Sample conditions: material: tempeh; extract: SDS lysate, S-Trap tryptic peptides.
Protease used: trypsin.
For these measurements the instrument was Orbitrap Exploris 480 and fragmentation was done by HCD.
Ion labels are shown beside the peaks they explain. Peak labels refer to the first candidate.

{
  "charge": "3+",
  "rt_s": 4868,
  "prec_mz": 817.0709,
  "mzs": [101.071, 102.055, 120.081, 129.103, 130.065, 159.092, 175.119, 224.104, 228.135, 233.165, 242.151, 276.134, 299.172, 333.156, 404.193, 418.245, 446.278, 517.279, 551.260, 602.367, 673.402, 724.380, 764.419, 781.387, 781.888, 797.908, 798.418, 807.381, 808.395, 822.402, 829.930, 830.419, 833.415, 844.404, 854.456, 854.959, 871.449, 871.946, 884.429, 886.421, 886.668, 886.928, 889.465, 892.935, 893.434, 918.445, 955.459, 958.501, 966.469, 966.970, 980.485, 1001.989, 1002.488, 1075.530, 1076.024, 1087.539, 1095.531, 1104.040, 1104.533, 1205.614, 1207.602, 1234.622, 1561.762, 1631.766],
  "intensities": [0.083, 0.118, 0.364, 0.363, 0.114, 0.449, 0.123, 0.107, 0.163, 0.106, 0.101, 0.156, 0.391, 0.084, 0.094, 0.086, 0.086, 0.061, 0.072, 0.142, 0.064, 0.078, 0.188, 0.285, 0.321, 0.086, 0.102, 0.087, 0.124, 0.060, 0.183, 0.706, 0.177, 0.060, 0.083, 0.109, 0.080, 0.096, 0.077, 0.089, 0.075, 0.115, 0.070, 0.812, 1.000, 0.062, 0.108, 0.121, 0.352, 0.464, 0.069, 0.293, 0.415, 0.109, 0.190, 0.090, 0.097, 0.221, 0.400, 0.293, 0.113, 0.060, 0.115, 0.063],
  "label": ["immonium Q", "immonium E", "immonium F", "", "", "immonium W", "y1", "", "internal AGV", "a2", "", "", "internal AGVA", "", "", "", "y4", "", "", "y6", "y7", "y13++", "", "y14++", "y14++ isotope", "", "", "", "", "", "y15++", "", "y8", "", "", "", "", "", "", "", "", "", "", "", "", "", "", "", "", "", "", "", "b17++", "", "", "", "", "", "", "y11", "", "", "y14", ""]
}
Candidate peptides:
- FIETWNPNNKPFQC[Carbamidomethyl]AGVALSR	80%